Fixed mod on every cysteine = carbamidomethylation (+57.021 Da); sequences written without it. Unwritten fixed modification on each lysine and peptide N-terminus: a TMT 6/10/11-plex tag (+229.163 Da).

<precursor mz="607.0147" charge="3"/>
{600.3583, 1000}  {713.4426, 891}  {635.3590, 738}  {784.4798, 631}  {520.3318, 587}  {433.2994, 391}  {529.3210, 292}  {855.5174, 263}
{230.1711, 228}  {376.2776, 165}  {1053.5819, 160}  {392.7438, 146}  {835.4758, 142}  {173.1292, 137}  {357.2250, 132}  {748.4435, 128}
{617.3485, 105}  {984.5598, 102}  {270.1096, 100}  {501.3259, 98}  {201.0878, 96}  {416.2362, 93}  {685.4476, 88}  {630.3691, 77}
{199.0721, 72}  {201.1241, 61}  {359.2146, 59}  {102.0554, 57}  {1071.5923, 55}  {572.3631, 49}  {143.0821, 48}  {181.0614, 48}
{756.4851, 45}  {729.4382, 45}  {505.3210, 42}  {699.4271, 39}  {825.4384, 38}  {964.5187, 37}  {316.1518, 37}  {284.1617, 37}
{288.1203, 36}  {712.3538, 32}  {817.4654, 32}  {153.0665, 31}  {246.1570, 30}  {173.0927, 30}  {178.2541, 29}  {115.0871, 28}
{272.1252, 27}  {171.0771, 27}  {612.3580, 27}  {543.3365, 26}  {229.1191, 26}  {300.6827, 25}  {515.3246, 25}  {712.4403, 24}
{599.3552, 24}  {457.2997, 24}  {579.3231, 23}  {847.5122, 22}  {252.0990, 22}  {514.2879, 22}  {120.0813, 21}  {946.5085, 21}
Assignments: 376.2776 [y1], 433.2994 [y2], 520.3318 [y3], 635.3590 [y4], 748.4435 [y5], 835.4758 [y6], 964.5187 [y7], 359.2146 [b1], 416.2362 [b2], 529.3210 [b3], 600.3583 [b4], 713.4426 [b5], 784.4798 [b6], 855.5174 [b7], 984.5598 [b8], 1071.5923 [b9], 617.3485 [y4-H2O], 817.4654 [y6-H2O], 946.5085 [y7-H2O], 1053.5819 [b9-H2O], 501.3259 [a3], 572.3631 [a4], 685.4476 [a5], 756.4851 [a6], 115.0871 [int. AA-CO], 143.0821 [int. AA], 173.0927 [int. AE-CO], 173.1292 [int. SL-CO], 201.0878 [int. AE], 201.1241 [int. SL], 229.1191 [int. LD], 270.1096 [int. AES-H2O], 272.1252 [int. AAE], 288.1203 [int. AES], 316.1518 [int. SLD], 102.0554 [imm. E], 230.1711 [intact tag]
Candidate: EGIALAAESLDSGK 99%
Mass error: +4.5 ppm
Share of listed intensity explained: 86%
Bonds covered: 13 of 13
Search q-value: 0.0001
Neutral mass: 1818.022 Da
Stretches of unproven order: none

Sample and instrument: Species: Desulfitobacterium hafniense DCB-2. Sample details: strain: DCB-2; material: cells; extract: OFF-Gel peptide fraction; fraction: 01. Proteins were digested with trypsin. Note that the data were acquired on Orbitrap Fusion Lumos with HCD fragmentation.